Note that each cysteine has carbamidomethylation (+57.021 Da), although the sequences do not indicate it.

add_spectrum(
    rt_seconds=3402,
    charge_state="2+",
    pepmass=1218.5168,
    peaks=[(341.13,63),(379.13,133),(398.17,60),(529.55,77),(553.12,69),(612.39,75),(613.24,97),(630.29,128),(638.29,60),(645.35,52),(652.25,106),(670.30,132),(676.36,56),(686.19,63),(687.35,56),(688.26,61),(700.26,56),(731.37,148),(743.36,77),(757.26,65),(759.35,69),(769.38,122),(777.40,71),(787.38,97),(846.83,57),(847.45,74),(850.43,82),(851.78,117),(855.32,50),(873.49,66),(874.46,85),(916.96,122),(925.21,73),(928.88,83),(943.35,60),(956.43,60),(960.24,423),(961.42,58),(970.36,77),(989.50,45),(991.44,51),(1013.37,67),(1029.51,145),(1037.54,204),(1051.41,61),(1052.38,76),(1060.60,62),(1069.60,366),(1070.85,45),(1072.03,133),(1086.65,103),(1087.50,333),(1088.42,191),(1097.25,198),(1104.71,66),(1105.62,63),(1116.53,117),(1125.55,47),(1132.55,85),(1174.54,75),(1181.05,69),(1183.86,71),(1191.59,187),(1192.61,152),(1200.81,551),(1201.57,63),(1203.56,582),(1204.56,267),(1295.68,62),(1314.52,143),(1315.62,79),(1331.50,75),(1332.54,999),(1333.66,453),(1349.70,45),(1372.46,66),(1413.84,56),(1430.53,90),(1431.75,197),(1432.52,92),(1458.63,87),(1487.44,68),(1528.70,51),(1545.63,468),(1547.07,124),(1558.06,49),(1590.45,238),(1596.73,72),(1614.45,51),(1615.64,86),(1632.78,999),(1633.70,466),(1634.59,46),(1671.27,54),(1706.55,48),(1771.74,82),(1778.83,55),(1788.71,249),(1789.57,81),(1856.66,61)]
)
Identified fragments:
y3 +PPK 341.13
y7 731.37
y9 +ND 960.24
y11 +DQ 1203.56
y12 +E 1332.54
y13 +V 1431.75
y14 +N 1545.63
y15 +S 1632.78
y17 +GV 1788.71
y21^2+ 1097.25
b15 1590.45
y9-NH3 943.35
y12-H2O 1314.52
y14-NH3 1528.70
y15-NH3 1615.64
y17-NH3 1771.74
y20-H2O^2+ 1037.54
b6-H2O 630.29
b7-NH3 688.26
b8-NH3 787.38
b9-H2O 873.49
b9-NH3 874.46
b11-NH3 1087.50
b13-NH3 1331.50
b14-H2O 1458.63
y9 M+1 961.42
y11 M+1 1204.56
y12 M+1 1333.66
y15 M+1 1633.70
y17 M+1 1789.57
Likeliest peptide: QDTSSEGVSNVEDQNDSDSTPPK
Chance of being right: 0.99
Modified residues: none
Chemical formula: C95H150N28O47
Explained intensity: 54%
Species: Homo sapiens
Observed mass: 2435.019 Da

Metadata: Taxon: Homo sapiens. The study identifies proteins that co-immunoprecipitate with the PI3K alpha complex in a breast carcinoma cell line. Lysates were immunoprecipitated with p110alpha plus p85alpha antibodies or control IgG, separated by SDS-PAGE, and a band above 170 kDa present only in the PI3K alpha immunoprecipitate was analysed. Experimental condition: strain: CAL-51; material: cell lysate immunoprecipitate; health: breast carcinoma; treatment: control IgG; extract: SDS-PAGE gel band above 170 kDa. Digest: trypsin. Instrument used: LTQ Orbitrap Elite. Fragments were measured at unit resolution, so match them within 0.5 m/z.